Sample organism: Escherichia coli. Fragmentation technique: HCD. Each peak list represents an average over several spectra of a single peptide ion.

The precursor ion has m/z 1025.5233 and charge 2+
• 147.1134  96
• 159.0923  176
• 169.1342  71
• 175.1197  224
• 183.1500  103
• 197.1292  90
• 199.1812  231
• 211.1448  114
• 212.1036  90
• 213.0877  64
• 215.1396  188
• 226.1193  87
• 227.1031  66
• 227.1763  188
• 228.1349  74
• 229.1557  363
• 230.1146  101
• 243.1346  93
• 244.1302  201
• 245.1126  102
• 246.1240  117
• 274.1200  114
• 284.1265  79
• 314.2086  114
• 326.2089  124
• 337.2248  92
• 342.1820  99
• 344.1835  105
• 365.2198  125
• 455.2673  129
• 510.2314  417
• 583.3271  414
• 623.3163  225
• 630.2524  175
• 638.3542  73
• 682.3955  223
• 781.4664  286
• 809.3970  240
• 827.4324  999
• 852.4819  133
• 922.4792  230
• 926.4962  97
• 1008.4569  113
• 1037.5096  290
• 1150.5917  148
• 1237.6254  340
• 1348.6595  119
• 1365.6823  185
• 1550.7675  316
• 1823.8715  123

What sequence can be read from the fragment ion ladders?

The precursor's neutral mass is 2049.032 Da, given m/z 1025.5233 and charge 2+.

y ladder (C-terminus first), start = water + proton (19.018):
y1 175.1197: +156.1019 = R
y ion 510.2314: +335.1117 = an unresolved gap
y ion 623.3163: +113.0849 = L/I
y ion 809.3970: +186.0807 = W
y ion 922.4792: +113.0822 = L/I
y ion 1037.5096: +115.0304 = D
y ion 1150.5917: +113.0821 = L/I
y ion 1237.6254: +87.0337 = S
y ion 1365.6823: +128.0569 = Q
y ion 1550.7675: +185.0852 = perhaps A + N, or G + Q (order unknown)
y ion 1823.8715: +273.1040 = perhaps S + W (order unknown)
From the final y ion to the full peptide (MH+): 226.17 = perhaps L/I + L/I

b-ion series, N-terminus onward, starting at 1.007 (a proton):
b2 227.1763: +226.1690 = perhaps L/I + L/I
b3 314.2086: +87.0323 = S

Joining the ladders at b 314.2086 and y 1550.7675: 186.07 = W

So far the sequence reads [gap 226.1690]SW[gap 185.0852]QSLDLWL[gap 335.1117]R, with masses in place of the unread parts. I and L are not distinguished.

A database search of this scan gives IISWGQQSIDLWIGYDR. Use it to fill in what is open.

The gap of 226.1690 is II, calculated 226.168.
The gap of 185.0852 is GQ, calculated 185.080.
The gap of 335.1117 is GYD, calculated 335.112.
Peptide mass: 2049.032 Da (calculated).

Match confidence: very strong, 99%
Assigned peaks: 175.1197 [y1] | 510.2314 [y4] | 623.3163 [y5] | 809.3970 [y6] | 922.4792 [y7] | 1037.5096 [y8] | 1150.5917 [y9] | 1237.6254 [y10] | 1365.6823 [y11] | 1550.7675 [y13] | 1823.8715 [y15] | 227.1763 [b2] | 314.2086 [b3] | 1348.6595 [y11-17] | 199.1812 [a2] | 159.0923 [imm W]